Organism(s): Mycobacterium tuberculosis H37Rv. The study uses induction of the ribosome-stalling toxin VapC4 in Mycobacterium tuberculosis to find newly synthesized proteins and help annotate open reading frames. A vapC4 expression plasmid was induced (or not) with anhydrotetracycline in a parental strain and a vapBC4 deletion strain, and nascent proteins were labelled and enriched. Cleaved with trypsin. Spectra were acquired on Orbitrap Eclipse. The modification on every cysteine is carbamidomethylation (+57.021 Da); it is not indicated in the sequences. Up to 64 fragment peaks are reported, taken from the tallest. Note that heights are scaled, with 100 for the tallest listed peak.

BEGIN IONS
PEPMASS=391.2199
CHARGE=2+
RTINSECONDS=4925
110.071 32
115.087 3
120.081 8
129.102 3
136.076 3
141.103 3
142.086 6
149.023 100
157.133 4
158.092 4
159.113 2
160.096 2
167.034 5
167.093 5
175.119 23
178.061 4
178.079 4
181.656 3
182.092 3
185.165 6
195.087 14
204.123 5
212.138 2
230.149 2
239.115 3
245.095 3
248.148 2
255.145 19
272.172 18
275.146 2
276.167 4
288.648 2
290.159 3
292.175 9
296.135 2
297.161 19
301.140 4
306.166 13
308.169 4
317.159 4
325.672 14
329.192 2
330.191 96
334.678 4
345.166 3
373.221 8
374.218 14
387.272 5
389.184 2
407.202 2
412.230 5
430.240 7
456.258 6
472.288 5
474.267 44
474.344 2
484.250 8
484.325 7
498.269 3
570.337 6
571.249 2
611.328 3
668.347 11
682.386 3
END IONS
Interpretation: LGHLADR
How sure: fairly high
Other candidates: none
Modifications: none; Elemental formula: C33H56N12O10; Theoretical neutral mass: 780.4242 Da; Mass error: +1.3 ppm; Intensity explained: 29%; Backbone bonds with an ion: 4 of 6; Protein match: Uncharacterized protein (ERS007661_03699, A0A655FWK0); Stretches of unproven order: L4-D6
Fragment ions: 110.07 H immonium, 158.09 y1-NH3, 175.12 y1, 290.16 b3-H2O, 297.16 y5-H2O^2, 306.17 y5^2, 308.17 b3, 325.67 y6-H2O^2, 334.68 y6^2, 456.26 y4-H2O, 474.27 y4, 611.33 y5, 668.35 y6